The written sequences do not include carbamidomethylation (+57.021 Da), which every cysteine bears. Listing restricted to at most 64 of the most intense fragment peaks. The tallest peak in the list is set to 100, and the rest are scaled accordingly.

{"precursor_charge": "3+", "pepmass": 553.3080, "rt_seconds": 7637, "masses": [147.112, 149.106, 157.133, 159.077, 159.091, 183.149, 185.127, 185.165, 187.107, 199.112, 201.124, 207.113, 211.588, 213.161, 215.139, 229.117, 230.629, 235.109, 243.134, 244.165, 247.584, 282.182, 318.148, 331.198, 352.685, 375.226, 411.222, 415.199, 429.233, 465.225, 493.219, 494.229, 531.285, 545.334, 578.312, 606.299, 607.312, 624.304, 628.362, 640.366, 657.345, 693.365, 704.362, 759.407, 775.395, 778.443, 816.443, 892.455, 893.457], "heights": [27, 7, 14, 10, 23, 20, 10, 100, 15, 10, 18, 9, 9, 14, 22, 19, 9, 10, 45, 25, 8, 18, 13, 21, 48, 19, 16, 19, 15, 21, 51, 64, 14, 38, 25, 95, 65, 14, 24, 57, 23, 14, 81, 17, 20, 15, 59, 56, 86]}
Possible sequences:
#1 IEVSVELIAPIAM(+15.99)EK: 99%
Chemical formula: C74H128N16O24S
Bonds covered: 8 of 14
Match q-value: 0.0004
From protein: Elongation factor Tu (tuf, Q6MJ00)
Location: 359-373
Precursor neutral mass: 1656.902 Da
Peak annotations: y1 = 147.112 | a2 = 215.139 | b2 = 243.134 | int. IAP = 282.182 | y6++ = 352.685 | b4-H2O = 411.222 | b4 = 429.233 | y4 = 494.229 | y5 = 607.312 | y6-CH4SO = 640.366 | b6 = 657.345 | y6 = 704.362 | y7 = 775.395

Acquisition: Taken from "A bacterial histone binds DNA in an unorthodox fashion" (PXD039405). The peptides result from digestion with trypsin. Fragmentation by HCD.